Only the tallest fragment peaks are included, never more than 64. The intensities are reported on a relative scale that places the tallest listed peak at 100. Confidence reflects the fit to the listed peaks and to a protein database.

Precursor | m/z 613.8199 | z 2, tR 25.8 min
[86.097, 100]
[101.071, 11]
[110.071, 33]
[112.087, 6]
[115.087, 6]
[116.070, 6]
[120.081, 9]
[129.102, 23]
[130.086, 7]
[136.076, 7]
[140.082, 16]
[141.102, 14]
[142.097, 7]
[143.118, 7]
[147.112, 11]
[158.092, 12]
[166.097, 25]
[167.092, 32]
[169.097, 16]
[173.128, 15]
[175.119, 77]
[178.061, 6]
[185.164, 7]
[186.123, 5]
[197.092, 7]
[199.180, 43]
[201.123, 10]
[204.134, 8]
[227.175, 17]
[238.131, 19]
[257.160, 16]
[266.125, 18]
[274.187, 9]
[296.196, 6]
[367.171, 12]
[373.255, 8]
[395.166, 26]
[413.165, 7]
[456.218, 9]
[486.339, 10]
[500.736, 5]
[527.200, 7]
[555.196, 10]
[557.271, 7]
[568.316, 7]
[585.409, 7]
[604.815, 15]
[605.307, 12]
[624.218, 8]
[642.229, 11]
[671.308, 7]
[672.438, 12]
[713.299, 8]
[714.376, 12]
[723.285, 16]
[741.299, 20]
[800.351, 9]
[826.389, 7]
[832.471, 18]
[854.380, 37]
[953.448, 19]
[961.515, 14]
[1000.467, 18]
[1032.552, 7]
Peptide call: (+57.02)-HAEC(+57.02)SVLVVR (0.80) or H(+57.02)AEC(+57.02)SVLVVR (0.10)
Marked peaks under the best match: 86.097 is imm(L/I) | 110.071 is imm(H) | 112.087 is imm(R-NH3) | 158.092 is y1-NH3 | 167.092 is a1 | 175.119 is y1 | 238.131 is a2 | 257.160 is y2-NH3 | 266.125 is b2 | 274.187 is y2 | 367.171 is a3 | 373.255 is y3 | 395.166 is b3 | 486.339 is y4 | 527.200 is a4 | 555.196 is b4 | 585.409 is y5 | 604.815 is p-H2O^2+ | 605.307 is p-NH3^2+ | 624.218 is b5-H2O | 642.229 is b5 | 672.438 is y6 | 713.299 is a6 | 723.285 is b6-H2O | 741.299 is b6 | 826.389 is a7 | 832.471 is y7 | 854.380 is b7 | 953.448 is b8 | 961.515 is y8 | 1032.552 is y9

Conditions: Species of origin: Escherichia coli. Protease for the digest: trypsin. Data were collected with HCD fragmentation on Q Exactive.